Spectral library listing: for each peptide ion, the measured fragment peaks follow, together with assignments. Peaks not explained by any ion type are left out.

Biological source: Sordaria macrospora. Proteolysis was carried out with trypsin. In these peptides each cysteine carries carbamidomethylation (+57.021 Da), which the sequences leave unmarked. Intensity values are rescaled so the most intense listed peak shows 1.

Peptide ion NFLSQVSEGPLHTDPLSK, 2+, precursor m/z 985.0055
147.113:0.04 = y1
216.134:0.06 = y2-H2O
234.124:0.49 = a2
262.118:0.58 = b2
315.166:0.05 = internal SQV
329.182:0.05 = internal LSQ
357.190:0.07 = b3-H2O
358.173:0.08 = b3-NH3
375.202:0.67 = b3
444.281:1.00 = y4
462.234:0.15 = b4
559.316:0.09 = y5
564.279:0.05 = internal PLHTD
572.285:0.07 = b5-H2O
573.275:0.07 = b5-NH3
590.295:0.07 = b5
660.359:0.18 = y6
671.351:0.05 = b6-H2O
672.341:0.07 = b6-NH3
689.366:0.14 = b6
779.399:0.05 = y7-H2O
797.406:0.26 = y7
976.497:0.09 = precursor-NH3²⁺
1007.550:0.21 = y9
1064.570:0.64 = y10
1175.598:0.17 = y11-H2O
1193.625:0.18 = y11
1262.625:0.14 = y12-H2O
1280.648:0.91 = y12
1361.694:0.09 = y13-H2O
1379.719:0.36 = y13
1380.722:0.36 = y13+i
1490.736:0.15 = y14-NH3
1507.761:0.07 = y14
1525.743:0.14 = b14
1577.792:0.08 = y15-NH3
1594.804:0.33 = y15
1595.807:0.43 = y15+i
Certainty: 99%

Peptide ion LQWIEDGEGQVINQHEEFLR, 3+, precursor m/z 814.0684
175.119:0.19 = y1
187.071:0.06 = internal GE
225.123:0.27 = b2-NH3
242.150:0.99 = b2
272.176:0.36 = internal WI-CO
285.156:0.06 = internal GQV
288.203:0.07 = y2
300.170:0.12 = internal WI
302.099:0.07 = internal EDG
411.206:0.06 = b3-NH3
428.229:0.41 = b3
435.271:0.12 = y3
564.318:0.15 = y4
693.357:0.25 = y5
735.375:0.05 = y12²⁺
830.415:0.46 = y6
941.454:0.14 = y7-NH3
958.477:0.13 = y7
1006.982:0.10 = y17²⁺
1072.516:1.00 = y8
1185.602:0.84 = y9
1284.664:0.46 = y10
1412.729:0.06 = y11
1469.759:0.15 = y12
1638.790:0.07 = y14-NH3
1655.815:0.39 = y14
1753.809:0.06 = y15-NH3
1770.827:0.22 = y15
1881.868:0.36 = y16-H2O
1899.878:0.67 = y16
1995.924:0.12 = y17-NH3
2182.018:0.21 = y18-NH3
2199.045:0.62 = y18
Certainty: 99%

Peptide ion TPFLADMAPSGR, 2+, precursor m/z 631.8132
120.081:0.43 = imm(F)
171.113:0.27 = a2
175.119:0.02 = y1
181.097:0.02 = b2-H2O
199.108:0.20 = b2
217.133:0.16 = internal PF-CO
233.165:0.14 = internal FL-CO
245.129:0.19 = internal PF
261.160:0.06 = internal FL
302.148:0.02 = y3-NH3
328.165:0.10 = b3-H2O
346.175:0.41 = b3
358.211:0.11 = internal PFL
399.198:0.10 = y4-NH3
416.225:0.27 = y4
429.248:0.02 = internal PFLA
431.265:0.07 = a4
441.253:0.02 = b4-H2O
459.260:0.11 = b4
470.233:0.02 = y5-NH3
487.263:0.21 = y5
512.282:0.03 = b5-H2O
530.295:0.02 = b5
544.274:0.02 = internal PFLAD
581.289:0.08 = y11²⁺
618.301:0.46 = y6
645.318:0.04 = b6
733.329:0.52 = y7
804.370:1.00 = y8
917.453:0.45 = y9
1064.512:0.40 = y10
Certainty: 99%

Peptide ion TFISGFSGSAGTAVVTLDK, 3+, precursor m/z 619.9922
131.082:0.03 = internal SA-CO
141.066:0.02 = internal SA-H2O
145.060:0.02 = internal SG
147.113:0.07 = y1
159.076:0.04 = internal SA
173.128:0.04 = internal IS-CO
197.129:0.02 = internal TL-H2O
201.123:0.08 = internal IS
205.098:0.02 = internal GF
212.103:0.02 = internal AGT-H2O
215.139:0.03 = internal TL
221.128:1.00 = a2
230.113:0.02 = internal AGT
249.123:0.55 = b2
262.139:0.13 = y2
274.119:0.02 = internal SGF-H2O
292.129:0.05 = internal SGF
330.163:0.03 = internal TLD
362.207:0.06 = b3
375.223:0.07 = y3
379.162:0.02 = internal SGFS
476.271:0.32 = y4
575.339:0.35 = y5
674.408:0.32 = y6
745.445:0.22 = y7
846.487:0.11 = y8
866.405:0.04 = b9-H2O
885.504:0.17 = y9-H2O
903.509:0.28 = y9
956.537:0.06 = y10-H2O
974.549:0.08 = y10
1043.570:0.03 = y11-H2O
1100.587:0.15 = y12-H2O
1205.630:0.04 = y13
Certainty: 99%

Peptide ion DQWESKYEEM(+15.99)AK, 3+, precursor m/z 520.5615
129.102:1.00 = y1-H2O
136.076:0.31 = imm(Y)
147.113:0.17 = y1
159.092:0.50 = imm(W)
216.101:0.31 = a2
218.149:0.13 = y2
226.081:0.22 = b2-H2O
227.066:0.42 = b2-NH3
244.092:0.64 = b2
365.186:0.14 = y3
430.231:0.10 = y4-CH4SO
494.228:0.17 = y4
501.236:0.16 = y8²⁺
556.748:0.22 = y9-H2O²⁺
565.757:0.10 = y9²⁺
623.270:0.36 = y5
626.796:0.13 = y10-CH4SO²⁺
658.796:0.23 = y10²⁺
722.335:0.50 = y6-CH4SO
786.331:0.88 = y6
914.419:0.13 = y7
937.462:0.33 = y8-CH4SO
1001.456:0.37 = y8
1130.493:0.09 = y9
Certainty: 99%